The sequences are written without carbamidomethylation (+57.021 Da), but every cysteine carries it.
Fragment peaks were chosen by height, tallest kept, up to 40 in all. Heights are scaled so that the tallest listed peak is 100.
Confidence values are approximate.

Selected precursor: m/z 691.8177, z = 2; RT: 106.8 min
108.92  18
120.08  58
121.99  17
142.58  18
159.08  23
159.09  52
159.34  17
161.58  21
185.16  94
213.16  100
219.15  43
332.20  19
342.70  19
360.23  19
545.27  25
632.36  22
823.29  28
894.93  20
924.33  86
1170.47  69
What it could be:
#1 IVFVTCDDEER, 90%
Formula: C58H91N15O22S | Precursor mass error: +1.8 ppm | Matched intensity: 59% | Backbone bonds with an ion: 4 of 10 | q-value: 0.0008 | From protein: CBM20 domain-containing protein (LOC112295256, A0A2K1J155) | Protein positions: 745-755 | Observed mass: 1381.621 Da
Marked peaks: Imm-F at 120.08, a2 at 185.16, b2 at 213.16, b3 at 360.23, y6 at 823.29, y7 at 924.33, y9 at 1170.47

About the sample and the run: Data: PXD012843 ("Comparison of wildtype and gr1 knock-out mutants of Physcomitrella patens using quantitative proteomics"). The sample was taken from Physcomitrium patens. Proteolysis: trypsin. Fragmentation: HCD; instrument: Q Exactive.